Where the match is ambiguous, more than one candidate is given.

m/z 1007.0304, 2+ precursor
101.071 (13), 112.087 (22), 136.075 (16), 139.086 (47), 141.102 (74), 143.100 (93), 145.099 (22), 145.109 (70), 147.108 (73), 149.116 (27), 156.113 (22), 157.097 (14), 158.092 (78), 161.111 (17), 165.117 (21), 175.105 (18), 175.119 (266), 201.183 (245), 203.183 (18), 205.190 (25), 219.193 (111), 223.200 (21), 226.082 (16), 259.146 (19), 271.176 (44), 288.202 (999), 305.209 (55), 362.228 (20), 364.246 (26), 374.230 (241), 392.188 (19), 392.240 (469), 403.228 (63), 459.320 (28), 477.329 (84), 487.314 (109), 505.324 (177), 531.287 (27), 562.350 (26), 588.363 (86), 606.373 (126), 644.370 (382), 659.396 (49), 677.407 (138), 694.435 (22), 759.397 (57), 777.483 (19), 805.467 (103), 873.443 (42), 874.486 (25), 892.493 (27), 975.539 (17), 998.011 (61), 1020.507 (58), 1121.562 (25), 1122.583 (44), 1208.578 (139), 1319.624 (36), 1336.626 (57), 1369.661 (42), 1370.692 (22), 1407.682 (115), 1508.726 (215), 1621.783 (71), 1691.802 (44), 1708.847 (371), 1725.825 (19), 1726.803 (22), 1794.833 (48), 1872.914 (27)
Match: (+304.21)-SITAQSTFNDLQDLR
Confidence: high, 99%
Mass error: -0.9 ppm
Intensity explained: 76%
Fragment annotation: 101.071 [Imm-Q], 112.087 [Imm-R-17], 158.092 [y1-17], 175.119 [y1], 271.176 [y2-17], 288.202 [y2], 305.209 [tag ion], 364.246 [a1], 392.240 [b1], 403.228 [y3], 477.329 [a2], 487.314 [b2-18], 505.324 [b2], 531.287 [y4], 588.363 [b3-18], 606.373 [b3], 644.370 [y5], 659.396 [b4-18], 677.407 [b4], 759.397 [y6], 805.467 [b5], 873.443 [y7], 874.486 [b6-18], 892.493 [b6], 975.539 [b7-18], 998.011 [p-18^2], 1020.507 [y8], 1121.562 [y9], 1122.583 [b8-18], 1208.578 [y10], 1319.624 [y11-17], 1336.626 [y11], 1369.661 [b10], 1407.682 [y12], 1508.726 [y13], 1621.783 [y14], 1708.847 [b13-17], 1725.825 [b13]

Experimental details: Protein cleavage by trypsin. These spectra were measured on Q Exactive.